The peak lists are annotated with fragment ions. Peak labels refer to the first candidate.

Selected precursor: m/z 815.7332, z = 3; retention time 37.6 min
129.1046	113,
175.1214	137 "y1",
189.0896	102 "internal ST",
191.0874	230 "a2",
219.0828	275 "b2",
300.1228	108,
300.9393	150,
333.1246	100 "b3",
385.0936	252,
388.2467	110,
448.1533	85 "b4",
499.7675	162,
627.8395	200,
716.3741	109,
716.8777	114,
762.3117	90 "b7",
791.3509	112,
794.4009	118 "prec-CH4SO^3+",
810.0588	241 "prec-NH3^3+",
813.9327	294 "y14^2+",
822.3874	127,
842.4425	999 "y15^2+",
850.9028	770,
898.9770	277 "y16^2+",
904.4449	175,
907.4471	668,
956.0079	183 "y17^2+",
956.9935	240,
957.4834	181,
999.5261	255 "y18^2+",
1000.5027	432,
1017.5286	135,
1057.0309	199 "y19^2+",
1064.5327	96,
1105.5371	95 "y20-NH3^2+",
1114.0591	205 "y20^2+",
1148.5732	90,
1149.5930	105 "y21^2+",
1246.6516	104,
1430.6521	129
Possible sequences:
1. M[Oxidation]ANDSNIGPYSHLRPNSTIGER	fairly confident
Modified residues: oxidation on M1; Calculated monoisotopic mass: 2444.1503 Da; Intensity explained: 47%; Backbone bonds with an ion: 9 of 21; Protein's organism: Carnobacterium divergens; Observed mass: 2444.178 Da

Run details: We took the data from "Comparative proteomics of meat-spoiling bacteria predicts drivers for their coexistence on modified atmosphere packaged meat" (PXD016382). Conditions of this sample: material: bacterial cells; medium: meat simulation medium; time: exponential growth phase. For digestion, trypsin was used. Fragment spectra were generated by HCD and measured on Q Exactive HF-X.